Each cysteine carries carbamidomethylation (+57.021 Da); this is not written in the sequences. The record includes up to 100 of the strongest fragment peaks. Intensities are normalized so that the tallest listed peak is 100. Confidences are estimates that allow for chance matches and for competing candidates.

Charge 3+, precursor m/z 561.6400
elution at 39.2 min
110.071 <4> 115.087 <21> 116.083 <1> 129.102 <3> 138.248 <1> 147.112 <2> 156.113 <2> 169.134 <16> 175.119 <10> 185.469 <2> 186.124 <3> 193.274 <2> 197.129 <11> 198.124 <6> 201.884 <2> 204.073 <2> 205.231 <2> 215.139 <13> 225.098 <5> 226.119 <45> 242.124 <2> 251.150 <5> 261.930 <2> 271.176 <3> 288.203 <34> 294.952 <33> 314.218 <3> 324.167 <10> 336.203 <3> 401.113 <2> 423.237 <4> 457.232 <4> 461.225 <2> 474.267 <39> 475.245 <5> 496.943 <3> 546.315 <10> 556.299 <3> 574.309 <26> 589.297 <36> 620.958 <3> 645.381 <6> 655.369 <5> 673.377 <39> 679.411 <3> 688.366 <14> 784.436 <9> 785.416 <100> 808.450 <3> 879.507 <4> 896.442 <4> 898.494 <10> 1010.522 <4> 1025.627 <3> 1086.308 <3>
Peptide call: LHSHVVPQPVN(+0.98)GEIR, firm
PTMs: deamidation on N11
Formula: C74H119N23O22
Calculated monoisotopic mass: 1681.8900 Da
Error: +4.8 ppm
From protein: Basic helix-loop-helix ARNT-like protein 1 (BMAL1, O00327)
Location: 320-334
Peak assignments:
imm(H)	110.07
internal-VP-CO	169.13
y1	175.12
internal-VP	197.13
internal-PQ-CO	198.12
internal-HS	225.10
internal-PQ	226.12
b2	251.15
y2-NH3	271.18
y2	288.20
internal-SHV	324.17
internal-HVV	336.20
internal-SHVV	423.24
internal-HSHV	461.23
y4	474.27
b4	475.25
a5	546.32
b5-H2O	556.30
b5	574.31
y5	589.30
a6	645.38
b6-H2O	655.37
b6	673.38
y6	688.37
y7	785.42
y8-NH3	896.44
b8	898.49
y9	1010.52

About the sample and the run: In terms of species, the sample is from Homo sapiens. The protease here was trypsin. The method of fragmentation was HCD.